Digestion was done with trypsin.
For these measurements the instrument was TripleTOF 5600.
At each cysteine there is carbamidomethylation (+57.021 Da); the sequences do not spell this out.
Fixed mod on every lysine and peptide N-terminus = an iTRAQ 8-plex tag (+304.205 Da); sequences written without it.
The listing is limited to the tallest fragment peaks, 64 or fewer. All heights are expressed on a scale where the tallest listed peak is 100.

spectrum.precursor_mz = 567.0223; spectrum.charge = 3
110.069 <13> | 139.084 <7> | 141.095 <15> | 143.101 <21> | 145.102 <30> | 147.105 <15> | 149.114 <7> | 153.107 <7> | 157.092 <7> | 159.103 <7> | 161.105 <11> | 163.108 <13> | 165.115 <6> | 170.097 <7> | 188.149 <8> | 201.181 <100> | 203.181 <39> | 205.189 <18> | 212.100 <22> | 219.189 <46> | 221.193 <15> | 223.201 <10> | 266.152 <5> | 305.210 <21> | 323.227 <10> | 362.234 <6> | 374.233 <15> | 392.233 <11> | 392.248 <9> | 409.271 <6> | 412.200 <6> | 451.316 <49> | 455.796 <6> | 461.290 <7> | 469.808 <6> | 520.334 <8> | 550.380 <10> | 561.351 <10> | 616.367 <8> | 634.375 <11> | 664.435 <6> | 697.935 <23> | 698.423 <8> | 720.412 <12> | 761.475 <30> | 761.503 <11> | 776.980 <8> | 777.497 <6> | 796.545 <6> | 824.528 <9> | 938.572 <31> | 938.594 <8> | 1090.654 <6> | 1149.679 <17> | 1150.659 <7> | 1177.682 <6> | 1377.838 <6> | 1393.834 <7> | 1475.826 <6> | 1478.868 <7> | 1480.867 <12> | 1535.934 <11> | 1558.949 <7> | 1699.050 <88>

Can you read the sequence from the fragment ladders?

Converting the precursor at m/z 567.0223 (3+) to neutral mass gives 1698.045 Da.

Reading the y ions from the C-terminus, with water plus a proton (19.018) as the start:
y1 451.316: +432.298 = K(+304.21)
y2 550.380: +99.064 = V
y3 664.435: +114.055 = N
y4 761.475: +97.040 = P
Going from the last y ion to the whole peptide (MH+): 937.58 = an unread stretch

b series from the N-terminal end, starting value H+ (1.007):
b1 392.248: +391.241 = S with the terminal +304.21
b3 938.594: +546.346 = a gap consistent with K(+304.21) + N
b5 1149.679: +211.085 = a gap consistent with N + P
From the last b ion up to MH+ less water: 531.36 = a gap consistent with K(+304.21) + V

The steps fix S(546.346 Da)PNVK, where a mass stands for residues that they leave open.

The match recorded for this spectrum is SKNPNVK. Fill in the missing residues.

The gap of 546.346 is K(+304.21)N, calculated 546.343.
Its calculated mass is 1698.056 Da, and the precursor gives 1698.045.

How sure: confident, 99%
Fragment annotation: 451.316 y(1); 550.380 y(2); 664.435 y(3); 761.475 y(4); 392.248 b(1); 938.594 b(3); 1149.679 b(5); 461.290 b(3)-NH3 2+; 616.367 b(6)-NH3 2+; 796.545 a(2); 561.351 p-NH3 3+; 1699.050 p; 305.210 cleaved tag